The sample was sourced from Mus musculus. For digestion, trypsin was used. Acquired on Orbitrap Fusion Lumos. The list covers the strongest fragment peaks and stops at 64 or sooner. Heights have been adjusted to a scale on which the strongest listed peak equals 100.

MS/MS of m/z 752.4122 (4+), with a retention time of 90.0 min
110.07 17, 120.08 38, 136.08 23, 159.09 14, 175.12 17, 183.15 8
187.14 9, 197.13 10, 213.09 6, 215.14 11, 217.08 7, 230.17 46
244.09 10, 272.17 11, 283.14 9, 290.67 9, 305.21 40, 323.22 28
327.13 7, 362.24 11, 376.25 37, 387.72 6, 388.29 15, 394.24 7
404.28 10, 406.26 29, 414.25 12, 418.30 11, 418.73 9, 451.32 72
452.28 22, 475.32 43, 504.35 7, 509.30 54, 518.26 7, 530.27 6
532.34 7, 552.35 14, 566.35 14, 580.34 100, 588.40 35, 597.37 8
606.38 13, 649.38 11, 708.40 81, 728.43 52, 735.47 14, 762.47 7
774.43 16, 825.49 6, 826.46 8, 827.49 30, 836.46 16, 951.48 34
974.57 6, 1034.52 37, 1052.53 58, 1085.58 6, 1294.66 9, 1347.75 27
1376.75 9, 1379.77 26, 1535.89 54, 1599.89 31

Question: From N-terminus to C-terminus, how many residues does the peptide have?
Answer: The peptide has 18 residues.

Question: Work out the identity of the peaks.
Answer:
- 451.32: y1
- 566.35: y2
- 826.46: y4
- 1599.89: y8
- 452.28: b1
- 509.30: b2
- 580.34: b3
- 708.40: b4
- 836.46: b5
- 951.48: b6
- 1052.53: b7
- 1294.66: b9
- 649.38: y3-64
- 762.47: y4-64
- 1535.89: y8-64
- 1034.52: b7-18
- 552.35: a3
- 187.14: int(TI-28)
- 197.13: int(TI-18)
- 215.14: int(TI)
- 217.08: int(DT)
- 244.09: int(QD)
- 774.43: int(PEK(+304.21)D)
- 120.08: Imm-F
- 305.21: intact tag

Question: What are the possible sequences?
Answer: (+304.21)-FGAQQDTIEIPEK(+304.21)DLM(+15.99)DK(+304.21) (confidence 99%)